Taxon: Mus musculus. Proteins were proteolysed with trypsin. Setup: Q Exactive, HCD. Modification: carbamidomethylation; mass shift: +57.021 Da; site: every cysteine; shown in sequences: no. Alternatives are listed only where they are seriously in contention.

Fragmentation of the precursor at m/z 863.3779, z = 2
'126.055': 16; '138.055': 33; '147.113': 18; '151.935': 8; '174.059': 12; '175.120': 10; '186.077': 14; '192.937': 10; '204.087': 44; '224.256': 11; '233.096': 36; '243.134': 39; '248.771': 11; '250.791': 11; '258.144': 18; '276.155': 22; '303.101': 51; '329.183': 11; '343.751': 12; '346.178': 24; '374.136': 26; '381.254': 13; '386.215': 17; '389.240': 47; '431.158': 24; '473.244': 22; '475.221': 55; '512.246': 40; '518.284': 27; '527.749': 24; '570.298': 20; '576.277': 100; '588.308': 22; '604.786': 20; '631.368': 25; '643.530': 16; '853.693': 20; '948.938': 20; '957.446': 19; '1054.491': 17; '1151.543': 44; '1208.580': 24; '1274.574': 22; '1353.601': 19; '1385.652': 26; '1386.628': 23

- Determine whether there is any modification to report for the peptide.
  Yes. The peptide carries the following: acetylation on the N-terminus.

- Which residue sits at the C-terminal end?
  Residue: arginine (R).

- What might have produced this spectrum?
  [Acetyl]-MEAGSGPPGGPGSESPNR
Certainty: confident
Competing matches: n/a

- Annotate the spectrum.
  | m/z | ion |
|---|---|
| 175.12 | y1 |
| 386.22 | y3 |
| 473.24 | y4 |
| 957.45 | y10 |
| 1054.49 | y11 |
| 527.75 | y11++ |
| 1151.54 | y12 |
| 576.28 | y12++ |
| 1208.58 | y13 |
| 604.79 | y13++ |
| 174.06 | b1 |
| 303.10 | b2 |
| 374.14 | b3 |
| 431.16 | b4 |

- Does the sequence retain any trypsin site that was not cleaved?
  None were missed.

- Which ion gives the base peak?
  Peak m/z 576.277 -> y12++: the last 12 residues (PPGGPGSESPNR), charge 2+.

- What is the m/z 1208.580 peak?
  The annotation at m/z 1208.580 is y13, which stands for the last 13 residues (GPPGGPGSESPNR), charge 1+.

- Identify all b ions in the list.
  b1, b2, b3 and b4.